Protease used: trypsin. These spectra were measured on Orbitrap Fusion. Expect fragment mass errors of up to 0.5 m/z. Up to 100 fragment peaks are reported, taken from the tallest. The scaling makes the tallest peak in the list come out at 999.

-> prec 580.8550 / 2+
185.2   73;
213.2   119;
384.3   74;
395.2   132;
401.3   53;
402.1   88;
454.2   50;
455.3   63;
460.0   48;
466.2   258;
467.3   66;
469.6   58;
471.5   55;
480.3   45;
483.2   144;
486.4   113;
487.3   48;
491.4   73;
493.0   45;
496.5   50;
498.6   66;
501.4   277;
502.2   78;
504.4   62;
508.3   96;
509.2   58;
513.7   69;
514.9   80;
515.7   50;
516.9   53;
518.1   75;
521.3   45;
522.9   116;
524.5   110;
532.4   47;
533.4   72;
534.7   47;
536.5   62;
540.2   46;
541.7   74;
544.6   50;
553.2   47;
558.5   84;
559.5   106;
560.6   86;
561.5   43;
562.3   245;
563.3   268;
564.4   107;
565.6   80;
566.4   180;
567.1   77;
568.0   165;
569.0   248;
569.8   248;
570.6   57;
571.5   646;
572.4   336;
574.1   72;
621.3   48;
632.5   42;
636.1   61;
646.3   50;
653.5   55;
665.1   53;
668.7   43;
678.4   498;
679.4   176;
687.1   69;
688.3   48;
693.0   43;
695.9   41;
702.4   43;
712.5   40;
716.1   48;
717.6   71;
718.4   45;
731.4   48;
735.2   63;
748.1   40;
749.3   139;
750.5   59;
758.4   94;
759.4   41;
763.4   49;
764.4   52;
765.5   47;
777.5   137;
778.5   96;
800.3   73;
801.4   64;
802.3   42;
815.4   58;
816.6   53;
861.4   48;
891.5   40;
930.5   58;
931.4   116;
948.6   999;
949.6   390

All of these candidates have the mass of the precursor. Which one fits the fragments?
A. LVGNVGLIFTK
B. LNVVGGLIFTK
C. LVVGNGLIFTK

Selected: A, LVGNVGLIFTK. Tally of matched b and y ions: 13 for A, 10 for B and 10 for C.

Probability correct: 0.99
Annotation: 395.2 is y3+, 508.3 is y4+, 621.3 is y5+, 678.4 is y6+, 777.5 is y7+, 891.5 is y8+, 948.6 is y9+, 524.5 is y10++, 213.2 is b2+, 384.3 is b4+, 483.2 is b5+, 540.2 is b6+, 653.5 is b7+, 930.5 is y9-H2O+, 185.2 is a2+, 571.5 is p-H2O++, 679.4 is y6+ iso1, 949.6 is y9+ iso1